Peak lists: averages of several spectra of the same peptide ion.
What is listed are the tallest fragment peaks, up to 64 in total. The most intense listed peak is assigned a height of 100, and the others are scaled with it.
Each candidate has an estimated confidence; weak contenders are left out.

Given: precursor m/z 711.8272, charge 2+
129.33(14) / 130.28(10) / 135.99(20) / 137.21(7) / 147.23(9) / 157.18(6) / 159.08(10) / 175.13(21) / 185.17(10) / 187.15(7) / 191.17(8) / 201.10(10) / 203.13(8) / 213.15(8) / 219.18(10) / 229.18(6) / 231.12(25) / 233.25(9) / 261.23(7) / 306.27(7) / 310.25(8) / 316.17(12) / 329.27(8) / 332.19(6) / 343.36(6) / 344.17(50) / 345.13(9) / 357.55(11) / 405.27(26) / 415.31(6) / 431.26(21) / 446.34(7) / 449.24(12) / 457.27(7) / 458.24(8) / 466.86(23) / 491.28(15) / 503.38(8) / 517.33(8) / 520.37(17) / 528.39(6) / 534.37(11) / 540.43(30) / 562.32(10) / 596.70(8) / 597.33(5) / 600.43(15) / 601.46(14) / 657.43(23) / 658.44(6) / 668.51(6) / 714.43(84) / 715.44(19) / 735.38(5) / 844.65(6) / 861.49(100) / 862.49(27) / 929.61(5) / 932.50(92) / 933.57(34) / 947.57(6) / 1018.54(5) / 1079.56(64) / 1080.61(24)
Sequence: DDIFAFGHDVMR
Match probability: 0.99
Mods: none; Monoisotopic mass: 1421.6398 Da; Intensity explained: 72%; Backbone bonds with an ion: 10 of 11; Residues the ladder does not order: none
Assigned peaks: [(157.18, "y1-H2O"), (175.13, "y1"), (203.13, "a2"), (213.15, "b2-H2O"), (231.12, "b2"), (306.27, "y2"), (316.17, "a3"), (344.17, "b3"), (405.27, "y3"), (431.26, "y7²⁺"), (466.86, "y8²⁺"), (491.28, "b4"), (503.38, "y4-NH3"), (520.37, "y4"), (534.37, "a5"), (540.43, "y9²⁺"), (562.32, "b5"), (657.43, "y5"), (658.44, "y5+i"), (714.43, "y6"), (715.44, "y6+i"), (861.49, "y7"), (862.49, "y7+i"), (932.50, "y8"), (933.57, "y8+i"), (1018.54, "b9"), (1079.56, "y9"), (1080.61, "y9+i")]

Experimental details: The sample was obtained from Zea mays. For these spectra the fragmentation method was HCD. Fragment masses are of low resolution, good to about 0.5 m/z.